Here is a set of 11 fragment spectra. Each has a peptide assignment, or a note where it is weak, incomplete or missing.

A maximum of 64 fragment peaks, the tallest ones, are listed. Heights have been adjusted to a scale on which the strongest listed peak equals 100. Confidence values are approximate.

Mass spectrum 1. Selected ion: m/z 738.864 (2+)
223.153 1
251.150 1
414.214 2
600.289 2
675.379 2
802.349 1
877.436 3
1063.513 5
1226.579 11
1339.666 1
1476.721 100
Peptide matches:
* HIYWSDAK(hib)SQR (0.85)
Labelled peaks: y5 675.379, y7 877.436, y8 1063.513, y9 1226.579, y10 1339.666, b2 251.150, b3 414.214, b4 600.289, b6 802.349, a2 223.153, precursor 1476.721

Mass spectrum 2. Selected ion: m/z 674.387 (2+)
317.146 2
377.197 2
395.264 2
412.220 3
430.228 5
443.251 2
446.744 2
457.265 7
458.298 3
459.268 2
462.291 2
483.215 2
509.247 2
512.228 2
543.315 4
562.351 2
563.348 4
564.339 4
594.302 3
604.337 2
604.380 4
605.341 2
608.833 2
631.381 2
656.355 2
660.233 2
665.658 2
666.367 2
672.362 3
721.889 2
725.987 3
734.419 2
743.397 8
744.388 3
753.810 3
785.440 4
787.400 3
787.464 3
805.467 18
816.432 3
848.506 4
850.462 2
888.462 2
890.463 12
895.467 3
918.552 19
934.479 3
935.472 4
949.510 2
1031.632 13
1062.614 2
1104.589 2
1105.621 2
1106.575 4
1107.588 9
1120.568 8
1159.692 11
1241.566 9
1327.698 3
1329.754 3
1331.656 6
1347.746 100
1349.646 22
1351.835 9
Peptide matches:
* STQLLELTTK(hib)K (0.80)
* STQLLELTTKK(hib) (0.10)
The fragments leave the site open.
Labelled peaks (best match): y3 462.291, y4 563.348, y6 805.467, y7 918.552, y8 1031.632, y9 1159.692, b3 317.146, b4 430.228, b5 543.315, b6 672.362, b7 785.440, y6-H2O 787.464, b4-H2O 412.220, internal LELT 457.265

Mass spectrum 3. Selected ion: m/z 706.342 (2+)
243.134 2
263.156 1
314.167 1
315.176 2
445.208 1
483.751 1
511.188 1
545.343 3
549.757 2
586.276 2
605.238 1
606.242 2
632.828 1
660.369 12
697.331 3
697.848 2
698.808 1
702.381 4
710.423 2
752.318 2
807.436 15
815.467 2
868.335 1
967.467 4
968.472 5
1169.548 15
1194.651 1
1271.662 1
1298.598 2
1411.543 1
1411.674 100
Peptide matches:
* LEAMC(cam)FDGVK(hib)R (0.90)
Labelled peaks: y4 545.343, y5 660.369, y6 807.436, y7 967.467, y8++ 549.757, y9 1169.548, y10 1298.598, b2 243.134, b3 314.167, b4 445.208, b5 605.238, b6 752.318, precursor-H2O++ 697.331, precursor 1411.674, y7 M+1 968.472

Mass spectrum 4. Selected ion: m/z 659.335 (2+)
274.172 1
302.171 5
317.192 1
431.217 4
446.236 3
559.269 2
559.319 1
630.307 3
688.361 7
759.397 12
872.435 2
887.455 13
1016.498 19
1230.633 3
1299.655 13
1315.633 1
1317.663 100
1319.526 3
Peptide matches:
* SK(hib)EQAELEAAR (0.90)
Labelled peaks: y3 317.192, y4 446.236, y5 559.319, y6 688.361, y7 759.397, y8 887.455, y9 1016.498, y10 1230.633, b2 302.171, b3 431.217, b4 559.269, b5 630.307, b7 872.435, a2 274.172, precursor 1317.663

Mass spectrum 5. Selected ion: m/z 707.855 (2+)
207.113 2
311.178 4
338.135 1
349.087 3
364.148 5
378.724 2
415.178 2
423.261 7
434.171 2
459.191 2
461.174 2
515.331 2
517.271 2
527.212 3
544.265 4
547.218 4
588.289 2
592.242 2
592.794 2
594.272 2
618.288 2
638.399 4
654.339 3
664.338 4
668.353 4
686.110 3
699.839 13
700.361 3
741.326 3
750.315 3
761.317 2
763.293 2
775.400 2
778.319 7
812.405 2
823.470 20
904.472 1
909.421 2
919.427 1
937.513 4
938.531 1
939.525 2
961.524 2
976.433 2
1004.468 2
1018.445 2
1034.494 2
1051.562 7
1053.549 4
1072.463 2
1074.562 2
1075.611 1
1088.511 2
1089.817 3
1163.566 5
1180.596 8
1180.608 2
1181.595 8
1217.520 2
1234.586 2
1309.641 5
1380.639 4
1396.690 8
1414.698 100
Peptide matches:
* SFENNWK(hib)IYK (0.90)
Labelled peaks: y3 423.261, y5 823.470, y6 937.513, y7 1051.562, y8 1180.596, y9++ 664.338, b3 364.148, b5 592.242, b6 778.319, y8-NH3 1163.566, y9-H2O 1309.641, b4-NH3 461.174, b8-NH3 1088.511, b8-H2O++ 544.265, a2 207.113, a6 750.315, precursor 1414.698, y8 M+1 1181.595

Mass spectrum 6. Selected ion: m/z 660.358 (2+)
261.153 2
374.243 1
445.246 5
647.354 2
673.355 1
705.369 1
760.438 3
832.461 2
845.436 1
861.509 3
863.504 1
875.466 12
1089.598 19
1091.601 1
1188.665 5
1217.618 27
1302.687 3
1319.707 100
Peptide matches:
* MVK(hib)DIC(cam)LIGGK (0.90)
Labelled peaks: y3 261.153, y4 374.243, y6 647.354, y7 760.438, y8 875.466, y9 1089.598, y10 1188.665, b3 445.246, b5 673.355, precursor 1319.707

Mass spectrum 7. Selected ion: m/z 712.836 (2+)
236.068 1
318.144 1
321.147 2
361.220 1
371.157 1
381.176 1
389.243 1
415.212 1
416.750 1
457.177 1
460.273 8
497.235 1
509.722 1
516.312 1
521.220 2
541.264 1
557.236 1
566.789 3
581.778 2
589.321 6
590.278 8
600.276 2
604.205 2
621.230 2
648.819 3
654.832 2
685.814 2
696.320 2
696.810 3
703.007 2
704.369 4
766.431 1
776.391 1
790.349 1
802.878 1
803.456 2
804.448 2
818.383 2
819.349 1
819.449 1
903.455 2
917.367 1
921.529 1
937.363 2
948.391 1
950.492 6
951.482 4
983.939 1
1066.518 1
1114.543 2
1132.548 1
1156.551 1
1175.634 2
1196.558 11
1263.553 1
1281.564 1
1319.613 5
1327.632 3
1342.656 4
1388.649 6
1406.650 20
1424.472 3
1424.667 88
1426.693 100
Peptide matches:
* EVDMM(ox)K(hib)EALEK (0.40)
Labelled peaks: y3 389.243, y4 460.273, y5 589.321, y6 803.456, y7 950.492, y8++ 541.264, y9 1196.558, y9-NH3++ 590.278, b4-H2O 457.177, b5-H2O 604.205, b8-H2O++ 509.722, precursor 1424.667

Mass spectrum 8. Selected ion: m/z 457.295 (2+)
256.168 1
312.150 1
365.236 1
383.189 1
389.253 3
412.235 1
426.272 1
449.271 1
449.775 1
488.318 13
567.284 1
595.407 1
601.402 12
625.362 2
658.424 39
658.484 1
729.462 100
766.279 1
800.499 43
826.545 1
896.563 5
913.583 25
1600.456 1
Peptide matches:
* IAAGLVK(hib)R (0.90)
Labelled peaks: y2 389.253, y3 488.318, y4 601.402, y5 658.424, y6 729.462, y6++ 365.236, y7 800.499, b3 256.168, b5 426.272, precursor 913.583

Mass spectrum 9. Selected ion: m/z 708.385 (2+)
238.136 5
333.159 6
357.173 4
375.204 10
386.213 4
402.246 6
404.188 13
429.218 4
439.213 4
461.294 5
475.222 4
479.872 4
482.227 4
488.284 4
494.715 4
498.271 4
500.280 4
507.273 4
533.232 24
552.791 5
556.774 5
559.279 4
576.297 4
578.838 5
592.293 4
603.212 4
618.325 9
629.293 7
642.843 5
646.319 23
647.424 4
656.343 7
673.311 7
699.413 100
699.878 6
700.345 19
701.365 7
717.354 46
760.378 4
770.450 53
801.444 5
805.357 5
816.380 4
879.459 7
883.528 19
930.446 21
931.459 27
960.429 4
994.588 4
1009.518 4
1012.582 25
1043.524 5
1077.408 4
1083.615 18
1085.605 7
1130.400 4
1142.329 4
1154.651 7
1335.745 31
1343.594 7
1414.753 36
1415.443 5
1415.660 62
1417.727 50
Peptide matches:
* NFAAELAPK(lac)NIR (0.90)
Labelled peaks: y3 402.246, y5 699.413, y6 770.450, y7 883.528, y8 1012.582, y9 1083.615, y10 1154.651, b3 333.159, b4 404.188, b5 533.232, b6 646.319, b7 717.354, y11-NH3++ 642.843, b6-NH3 629.293, a6 618.325, precursor-NH3++ 699.878

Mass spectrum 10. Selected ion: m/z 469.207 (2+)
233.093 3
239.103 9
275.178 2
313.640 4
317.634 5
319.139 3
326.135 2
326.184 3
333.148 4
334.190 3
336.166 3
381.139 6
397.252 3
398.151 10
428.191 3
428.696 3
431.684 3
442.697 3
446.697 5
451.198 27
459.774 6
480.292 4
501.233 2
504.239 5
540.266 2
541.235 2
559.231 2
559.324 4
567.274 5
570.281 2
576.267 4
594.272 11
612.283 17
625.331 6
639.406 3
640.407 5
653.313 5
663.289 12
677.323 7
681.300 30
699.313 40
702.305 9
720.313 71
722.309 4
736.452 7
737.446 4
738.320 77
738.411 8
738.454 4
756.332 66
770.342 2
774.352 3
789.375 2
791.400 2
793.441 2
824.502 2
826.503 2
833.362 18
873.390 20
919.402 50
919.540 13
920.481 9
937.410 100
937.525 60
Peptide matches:
* EMHK(hib)SGY (0.90)
Labelled peaks: y2 239.103, y3 326.135, y4 540.266, y5 677.323, b3 398.151, b4 612.283, b5 699.313, b6 756.332, b4-H2O 594.272, b5-H2O 681.300, b6-H2O 738.320, a2 233.093, precursor 937.410

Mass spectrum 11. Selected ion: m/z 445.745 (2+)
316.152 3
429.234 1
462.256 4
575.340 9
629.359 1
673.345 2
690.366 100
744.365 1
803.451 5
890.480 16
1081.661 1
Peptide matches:
* SIDLK(lac)DK (0.85)
Labelled peaks: y3 462.256, y4 575.340, y5 690.366, y6 803.451, b3 316.152, b4 429.234, y5-NH3 673.345, precursor 890.480

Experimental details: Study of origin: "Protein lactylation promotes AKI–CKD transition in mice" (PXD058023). Biological source: Mus musculus. Peptides were produced with trypsin as the protease. Measurements were performed with timsTOF Pro as the instrument. Note that fragments of known charge are reported as if singly charged.